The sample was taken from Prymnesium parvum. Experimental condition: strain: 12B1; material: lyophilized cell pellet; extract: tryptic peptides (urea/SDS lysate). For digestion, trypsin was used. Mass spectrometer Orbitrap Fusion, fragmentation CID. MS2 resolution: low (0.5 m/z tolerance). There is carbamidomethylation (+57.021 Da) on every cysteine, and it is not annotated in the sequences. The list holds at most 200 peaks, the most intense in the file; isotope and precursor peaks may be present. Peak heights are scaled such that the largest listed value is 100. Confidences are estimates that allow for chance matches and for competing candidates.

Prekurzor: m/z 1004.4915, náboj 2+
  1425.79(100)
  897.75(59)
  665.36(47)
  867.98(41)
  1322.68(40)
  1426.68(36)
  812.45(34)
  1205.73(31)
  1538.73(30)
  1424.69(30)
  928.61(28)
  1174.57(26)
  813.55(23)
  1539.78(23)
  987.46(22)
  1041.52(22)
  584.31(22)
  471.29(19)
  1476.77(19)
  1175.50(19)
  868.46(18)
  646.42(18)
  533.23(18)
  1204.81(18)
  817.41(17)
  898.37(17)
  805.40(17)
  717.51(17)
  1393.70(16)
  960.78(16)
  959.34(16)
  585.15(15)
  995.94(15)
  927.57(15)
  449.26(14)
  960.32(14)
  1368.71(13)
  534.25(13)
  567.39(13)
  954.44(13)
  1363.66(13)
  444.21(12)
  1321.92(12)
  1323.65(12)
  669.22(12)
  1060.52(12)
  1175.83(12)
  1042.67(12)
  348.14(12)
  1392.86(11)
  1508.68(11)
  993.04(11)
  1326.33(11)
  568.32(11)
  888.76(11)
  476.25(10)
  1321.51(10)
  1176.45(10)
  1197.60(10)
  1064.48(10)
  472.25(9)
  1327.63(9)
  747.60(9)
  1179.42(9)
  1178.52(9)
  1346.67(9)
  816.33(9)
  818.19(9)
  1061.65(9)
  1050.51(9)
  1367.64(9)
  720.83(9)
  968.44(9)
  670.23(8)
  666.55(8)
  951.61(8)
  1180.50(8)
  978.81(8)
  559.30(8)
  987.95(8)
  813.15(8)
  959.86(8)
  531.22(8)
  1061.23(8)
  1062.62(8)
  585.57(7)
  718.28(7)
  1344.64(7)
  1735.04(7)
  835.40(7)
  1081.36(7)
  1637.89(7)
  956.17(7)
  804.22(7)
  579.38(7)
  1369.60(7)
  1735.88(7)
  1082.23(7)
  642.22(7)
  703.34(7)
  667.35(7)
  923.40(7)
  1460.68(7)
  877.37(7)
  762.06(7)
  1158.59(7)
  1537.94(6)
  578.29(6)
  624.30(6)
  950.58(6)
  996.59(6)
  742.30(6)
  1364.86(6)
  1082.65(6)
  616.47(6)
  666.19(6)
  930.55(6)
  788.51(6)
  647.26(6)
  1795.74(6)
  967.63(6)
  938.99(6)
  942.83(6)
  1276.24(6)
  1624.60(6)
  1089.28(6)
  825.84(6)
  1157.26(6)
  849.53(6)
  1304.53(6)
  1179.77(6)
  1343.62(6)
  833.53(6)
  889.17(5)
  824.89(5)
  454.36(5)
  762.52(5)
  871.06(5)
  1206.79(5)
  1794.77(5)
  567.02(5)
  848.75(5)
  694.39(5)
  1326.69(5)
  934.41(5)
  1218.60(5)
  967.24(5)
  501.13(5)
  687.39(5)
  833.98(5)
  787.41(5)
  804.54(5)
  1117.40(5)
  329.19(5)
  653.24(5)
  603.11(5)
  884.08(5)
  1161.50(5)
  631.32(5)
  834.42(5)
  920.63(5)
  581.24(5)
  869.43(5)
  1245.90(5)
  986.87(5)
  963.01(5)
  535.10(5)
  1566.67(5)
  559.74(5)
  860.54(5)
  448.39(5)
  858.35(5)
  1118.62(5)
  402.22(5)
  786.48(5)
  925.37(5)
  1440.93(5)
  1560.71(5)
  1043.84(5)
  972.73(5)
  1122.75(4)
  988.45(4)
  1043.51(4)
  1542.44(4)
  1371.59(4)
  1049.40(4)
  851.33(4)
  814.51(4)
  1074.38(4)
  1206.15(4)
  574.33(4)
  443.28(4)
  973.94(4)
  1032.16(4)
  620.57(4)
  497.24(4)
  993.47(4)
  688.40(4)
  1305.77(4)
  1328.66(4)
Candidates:
1. CNPVIGYYNPLALGEEAK (high)
Mods: only the fixed ones | Chemical formula: C90H138N22O28S | Monoisotopic mass: 2006.9772 Da | Error: -4.3 ppm | Matched intensity: 17% | Backbone bonds with an ion: 11 of 17 | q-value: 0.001 | Species: Prymnesium parvum | Observed mass: 2006.968 Da
Assigned peaks:
* 329.19 = y3-H2O
* 443.28 = a4
* 471.29 = b4
* 476.25 = y4
* 533.23 = y5
* 567.39 = b5-NH3
* 584.31 = b5
* 624.30 = b6-NH3
* 646.42 = y6
* 647.26 = y6 isotope
* 717.51 = y7
* 786.48 = b7-H2O
* 787.41 = b7-NH3
* 804.54 = b7
* 812.45 = y8-H2O
* 927.57 = y9
* 950.58 = b8-NH3
* 1041.52 = y10
* 1042.67 = y10 isotope
* 1064.48 = b9-NH3
* 1081.36 = b9
* 1161.50 = b10-NH3
* 1178.52 = b10
* 1204.81 = y11
* 1344.64 = b12-H2O
* 1367.64 = y12
* 1424.69 = y13
* 1537.94 = y14